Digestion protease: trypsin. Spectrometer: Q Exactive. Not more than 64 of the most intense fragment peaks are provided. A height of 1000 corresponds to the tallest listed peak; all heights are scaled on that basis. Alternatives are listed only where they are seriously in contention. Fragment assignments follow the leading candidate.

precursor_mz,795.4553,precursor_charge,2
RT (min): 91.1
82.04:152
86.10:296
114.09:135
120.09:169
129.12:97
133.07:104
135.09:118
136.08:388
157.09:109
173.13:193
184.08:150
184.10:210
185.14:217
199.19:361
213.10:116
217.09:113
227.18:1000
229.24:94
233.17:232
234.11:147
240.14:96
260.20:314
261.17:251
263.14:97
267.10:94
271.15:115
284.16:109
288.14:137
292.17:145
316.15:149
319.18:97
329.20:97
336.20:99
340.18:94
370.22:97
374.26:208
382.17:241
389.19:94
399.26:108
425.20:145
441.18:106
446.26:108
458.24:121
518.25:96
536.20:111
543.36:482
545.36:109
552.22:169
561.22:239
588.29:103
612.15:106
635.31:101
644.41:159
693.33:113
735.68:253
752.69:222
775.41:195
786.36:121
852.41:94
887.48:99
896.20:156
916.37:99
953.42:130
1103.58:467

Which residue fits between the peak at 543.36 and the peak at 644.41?
Difference 101.05, in line with threonine (T) (residue mass 101.05).

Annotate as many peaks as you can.
260.20 (y2), 543.36 (y5), 644.41 (y6), 887.48 (y8), 1103.58 (y10), 227.18 (b2), 374.26 (b3), 86.10 (a1), 199.19 (a2)

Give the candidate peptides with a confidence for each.
1. ILFISEENTPSVIK (very strong, 99%)